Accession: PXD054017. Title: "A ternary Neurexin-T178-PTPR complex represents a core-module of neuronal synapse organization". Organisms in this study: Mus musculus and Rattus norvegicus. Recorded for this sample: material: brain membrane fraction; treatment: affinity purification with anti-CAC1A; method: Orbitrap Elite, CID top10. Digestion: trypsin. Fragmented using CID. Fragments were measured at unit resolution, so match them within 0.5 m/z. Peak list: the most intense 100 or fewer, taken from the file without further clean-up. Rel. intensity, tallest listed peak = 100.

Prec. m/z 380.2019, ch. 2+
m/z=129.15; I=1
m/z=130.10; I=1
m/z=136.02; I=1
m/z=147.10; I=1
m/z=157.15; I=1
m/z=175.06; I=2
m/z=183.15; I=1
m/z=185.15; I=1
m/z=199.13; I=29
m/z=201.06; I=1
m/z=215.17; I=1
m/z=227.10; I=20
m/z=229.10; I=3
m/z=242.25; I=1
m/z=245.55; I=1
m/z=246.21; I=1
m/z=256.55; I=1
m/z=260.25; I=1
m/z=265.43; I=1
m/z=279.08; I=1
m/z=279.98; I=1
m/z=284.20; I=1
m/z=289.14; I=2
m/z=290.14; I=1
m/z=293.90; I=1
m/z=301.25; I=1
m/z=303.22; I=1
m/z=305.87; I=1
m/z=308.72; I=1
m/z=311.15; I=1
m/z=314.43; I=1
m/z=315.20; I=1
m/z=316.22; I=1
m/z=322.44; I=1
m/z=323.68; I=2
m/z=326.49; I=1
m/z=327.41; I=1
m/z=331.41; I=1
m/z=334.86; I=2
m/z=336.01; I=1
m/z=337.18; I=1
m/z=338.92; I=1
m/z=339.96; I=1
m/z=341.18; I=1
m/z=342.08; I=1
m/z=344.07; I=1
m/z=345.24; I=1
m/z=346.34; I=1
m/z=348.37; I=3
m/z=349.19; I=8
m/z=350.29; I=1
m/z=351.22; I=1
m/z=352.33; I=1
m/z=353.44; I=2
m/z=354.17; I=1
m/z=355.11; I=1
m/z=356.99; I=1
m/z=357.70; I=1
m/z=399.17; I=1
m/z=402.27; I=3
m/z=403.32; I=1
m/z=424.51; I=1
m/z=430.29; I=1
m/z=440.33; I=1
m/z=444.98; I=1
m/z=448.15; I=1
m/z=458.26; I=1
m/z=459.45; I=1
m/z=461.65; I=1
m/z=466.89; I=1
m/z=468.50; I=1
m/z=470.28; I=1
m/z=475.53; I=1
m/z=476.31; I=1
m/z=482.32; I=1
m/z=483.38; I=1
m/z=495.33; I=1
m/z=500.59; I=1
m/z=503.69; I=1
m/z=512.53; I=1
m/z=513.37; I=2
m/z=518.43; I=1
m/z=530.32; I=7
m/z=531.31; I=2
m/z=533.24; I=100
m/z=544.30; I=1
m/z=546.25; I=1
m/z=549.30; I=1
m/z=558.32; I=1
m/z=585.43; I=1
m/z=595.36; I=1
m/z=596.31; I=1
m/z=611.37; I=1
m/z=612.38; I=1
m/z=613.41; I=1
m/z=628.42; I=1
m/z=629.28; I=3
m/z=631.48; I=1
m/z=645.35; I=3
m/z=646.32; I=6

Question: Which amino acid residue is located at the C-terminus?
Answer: It is arginine (R).

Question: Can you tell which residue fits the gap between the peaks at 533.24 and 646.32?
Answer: Here the gap is 113.08, a match for leucine or isoleucine (L/I) with its residue mass of 113.08.

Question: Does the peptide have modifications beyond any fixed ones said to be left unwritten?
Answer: No modification to report.

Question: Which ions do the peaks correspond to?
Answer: a2+ at 199.13, b2+ at 227.10, y6++ at 323.68, y5+ at 533.24, y6-NH3+ at 629.28, y6+ at 646.32

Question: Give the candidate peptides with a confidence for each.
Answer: IIGDADR
Confidence: 0.98

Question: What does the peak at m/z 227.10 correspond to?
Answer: That peak, m/z 227.10, is b2+: the first 2 residues (II), charge 1+.

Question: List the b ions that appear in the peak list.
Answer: b2.

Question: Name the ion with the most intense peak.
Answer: m/z 533.24 corresponds to y5+, i.e. the last 5 residues (GDADR), charge 1+.